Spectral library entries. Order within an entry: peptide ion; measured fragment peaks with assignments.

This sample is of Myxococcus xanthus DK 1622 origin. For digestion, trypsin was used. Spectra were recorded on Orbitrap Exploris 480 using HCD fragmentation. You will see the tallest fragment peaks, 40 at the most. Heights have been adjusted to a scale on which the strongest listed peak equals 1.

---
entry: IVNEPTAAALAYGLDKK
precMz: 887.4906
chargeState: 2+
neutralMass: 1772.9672
masses: [275.208,327.203,343.160,371.156,390.236,428.252,444.208,456.245,515.244,529.287,560.342,659.872,715.386,723.404,781.415,794.441,821.094,821.422,830.946,831.921,878.486,878.983,882.111,907.524,924.460,978.563,981.001,1030.539,1044.554,1049.600,1074.058,1074.546,1109.576,1120.636,1167.088,1221.686,1318.737,1331.607,1447.791,1561.820]
heights: [0.091,0.301,0.069,0.047,0.041,0.083,0.080,0.190,0.055,0.078,0.082,0.335,0.046,0.088,0.207,0.121,0.121,0.163,0.059,0.095,0.041,0.055,0.057,0.094,0.127,0.152,0.169,0.116,0.044,0.159,0.154,0.126,0.105,0.087,0.142,0.094,1.000,0.106,0.070,0.137]
annotation: ["y2","b3","int VNE",null,"y3","a4",null,"b4",null,null,"y5","y13++","y14-H2O++","y6","y15++","y7",null,null,"y16++",null,"precursor-H2O++","precursor-NH3++",null,"y8",null,"y9",null,null,null,"y10",null,null,null,"y11",null,"y12","y13",null,"y14","y15"]
Posterior probability: 99%

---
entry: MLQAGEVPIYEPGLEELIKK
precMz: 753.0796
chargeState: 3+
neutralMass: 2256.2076
masses: [258.109,270.179,275.208,293.114,357.178,369.141,373.190,374.202,386.165,444.226,468.210,485.236,503.249,513.814,569.331,630.291,665.698,666.034,672.376,696.443,712.385,729.360,764.935,795.508,814.473,894.577,907.502,929.569,939.499,943.019,998.543,1007.043,1023.624,1026.619,1028.643,1138.644,1155.665,1237.706,1318.736,1528.866]
heights: [0.247,0.127,0.112,0.117,0.106,0.152,0.335,0.141,0.090,0.097,0.092,0.128,0.226,0.585,0.082,0.101,0.111,0.185,0.085,0.592,0.125,0.222,1.000,0.295,0.177,0.161,0.178,0.079,0.097,0.233,0.144,0.120,0.122,0.970,0.127,0.267,0.219,0.095,0.272,0.544]
annotation: ["int AGE",null,"y2","int YE","int AGEV",null,"b3",null,"int QAGE","b4",null,null,"int PIYE","y9++","y10-H2O++","b6",null,null,null,null,null,"b7","y13++",null,"y14++",null,"y16++","y8","b9","y17++","y18-NH3++","y18++",null,"y9",null,"y10-NH3","y10",null,"y11","y13"]
Posterior probability: 99%